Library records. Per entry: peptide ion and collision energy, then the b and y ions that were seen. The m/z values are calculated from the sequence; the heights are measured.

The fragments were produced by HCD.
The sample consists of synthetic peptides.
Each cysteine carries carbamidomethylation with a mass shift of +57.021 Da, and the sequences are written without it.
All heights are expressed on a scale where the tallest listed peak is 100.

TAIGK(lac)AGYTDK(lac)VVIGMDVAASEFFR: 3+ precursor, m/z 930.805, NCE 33
173.0921 11 b2
322.1874 18 y2
543.3137 22 b5
685.3304 41 y5
756.3675 21 y6
827.4046 60 y7
926.4730 41 y8
1041.5000 33 y9
1050.5103 17 b10
1172.5405 24 y10
1229.5619 100 y11
1250.6263 19 b11
1342.6460 34 y12
1441.7144 20 y13

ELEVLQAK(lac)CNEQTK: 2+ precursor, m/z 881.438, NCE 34
147.1128 100 y1
243.1339 88 b2
248.1605 22 y2
372.1765 83 b3
471.2449 32 b4
505.2617 17 y4
619.3046 39 y5

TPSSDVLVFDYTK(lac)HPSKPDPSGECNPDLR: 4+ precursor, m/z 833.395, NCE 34
175.1190 14 y1
199.1077 28 b2
286.1397 10 b3
288.2030 100 y2
373.1718 2 b4
403.2299 2 y3
488.1987 15 b5
500.2827 14 y4
587.2672 13 b6
614.3256 8 y5
700.3512 10 b7
799.4196 7 b8
915.4377 2 y23^3
946.4880 2 b9
960.4203 14 y8
1061.5150 5 b10
1224.5782 2 b11

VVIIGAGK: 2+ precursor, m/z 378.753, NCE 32
147.1128 4 y1
199.1441 47 b2
204.1343 15 y2
223.1421 1 y5^2
275.1714 9 y3
279.6841 2 y6^2
312.2282 7 b3
329.2183 1 y7^2
332.1928 43 y4
425.3122 1 b4
445.2769 37 y5
553.3708 1 b6
558.3610 100 y6
657.4294 19 y7

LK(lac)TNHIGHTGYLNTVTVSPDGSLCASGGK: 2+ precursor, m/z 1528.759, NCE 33
348.1878 65 y4
419.2249 35 y5
666.3569 100 b5
779.4410 66 b6
836.4625 23 b7
973.5214 60 b8
1294.6538 33 b11
1721.8970 24 b15

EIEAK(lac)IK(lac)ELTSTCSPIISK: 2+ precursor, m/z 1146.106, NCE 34
147.1128 31 y1
234.1448 66 y2
243.1339 44 b2
347.2289 57 y3
372.1765 31 b3
443.2137 19 b4
557.3657 100 y5
643.3297 39 b5
644.3978 37 y6

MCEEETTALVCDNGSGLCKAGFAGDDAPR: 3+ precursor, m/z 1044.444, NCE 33
175.1190 18 y1
272.1717 33 y2
343.2088 59 y3
458.2358 32 y4
573.2627 10 y5
630.2842 52 y6
701.3213 54 y7
848.3897 26 y8
905.4112 100 y9
976.4483 79 y10
1176.5389 26 y23^2

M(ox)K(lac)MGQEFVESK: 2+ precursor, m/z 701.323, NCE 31
147.1128 31 y1
234.1448 72 y2
348.1588 89 b2
363.1874 53 y3
462.2558 35 y4
479.1992 64 b3
536.2207 1 b4
609.3243 20 y5
627.8054 2 y10^2
664.2793 4 b5
738.3668 23 y6
793.3219 15 b6
866.4254 7 y7
923.4469 78 y8
940.3903 13 b7
1039.4587 1 b8
1054.4874 100 y9
1254.6035 8 y10

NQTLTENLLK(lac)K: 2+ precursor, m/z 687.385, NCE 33
147.1128 62 y1
243.1088 94 b2
344.1565 30 b3
347.2289 98 y2
460.3130 60 y3
573.3970 12 y4
687.4399 34 y5
816.4825 28 y6
917.5302 100 y7
1030.6143 66 y8
1131.6620 91 y9

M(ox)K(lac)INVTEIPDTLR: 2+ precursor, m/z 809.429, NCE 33
175.1190 32 y1
288.2030 6 y2
348.1588 74 b2
389.2507 23 y3
461.2428 45 b3
504.2776 2 y4
575.2858 9 b4
601.3304 56 y5
674.3542 9 b5
714.4145 27 y6
843.4570 23 y7
904.4445 2 b7
944.5048 78 y8
1043.5731 25 y9
1157.6161 100 y10
1270.7002 57 y11
1470.8163 3 y12